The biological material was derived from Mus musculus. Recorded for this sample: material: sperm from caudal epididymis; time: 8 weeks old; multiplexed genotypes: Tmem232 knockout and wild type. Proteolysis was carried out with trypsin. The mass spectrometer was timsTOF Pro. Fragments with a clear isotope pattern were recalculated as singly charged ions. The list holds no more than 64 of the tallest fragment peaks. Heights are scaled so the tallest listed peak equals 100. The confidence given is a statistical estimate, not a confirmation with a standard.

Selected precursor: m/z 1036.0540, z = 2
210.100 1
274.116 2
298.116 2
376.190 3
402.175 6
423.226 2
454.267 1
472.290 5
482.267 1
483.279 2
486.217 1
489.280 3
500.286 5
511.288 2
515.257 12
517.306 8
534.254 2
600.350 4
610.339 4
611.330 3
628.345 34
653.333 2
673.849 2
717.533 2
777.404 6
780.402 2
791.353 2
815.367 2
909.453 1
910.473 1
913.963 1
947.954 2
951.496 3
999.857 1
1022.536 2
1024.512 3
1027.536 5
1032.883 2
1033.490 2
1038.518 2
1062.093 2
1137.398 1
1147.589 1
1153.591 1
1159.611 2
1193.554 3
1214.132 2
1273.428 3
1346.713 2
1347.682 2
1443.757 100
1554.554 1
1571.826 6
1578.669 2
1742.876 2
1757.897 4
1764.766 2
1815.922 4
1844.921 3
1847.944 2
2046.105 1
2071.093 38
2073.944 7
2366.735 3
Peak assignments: 376.190 y4+, 402.175 internal SWQ, 423.226 internal PPEV, 472.290 a4+, 482.267 b4-H2O+, 489.280 y5+, 500.286 b4+, 600.350 a5+, 610.339 b5-H2O+, 611.330 b5-NH3+, 628.345 b5+, 673.849 y12++, 777.404 y14-H2O++, 780.402 y7+, 913.963 y16-H2O++, 951.496 b8+, 1027.536 prec-NH3++, 1346.713 y12+, 1443.757 y13+, 1571.826 y14+, 1757.897 y15+, 1844.921 y16+, 2071.093 prec+
Peptide: IISWQPPEVIQQYLSGGR [99%]
Molecular formula: C95H147N25O27; Monoisotopic mass: 2070.0898 Da; Bond coverage: 9 of 17; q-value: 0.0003; Protein's organism: Mus musculus; Measured neutral mass: 2070.093 Da; Residues whose order the peaks leave open: P7-E8, V9-Q11, Q12-Y13, S15-R18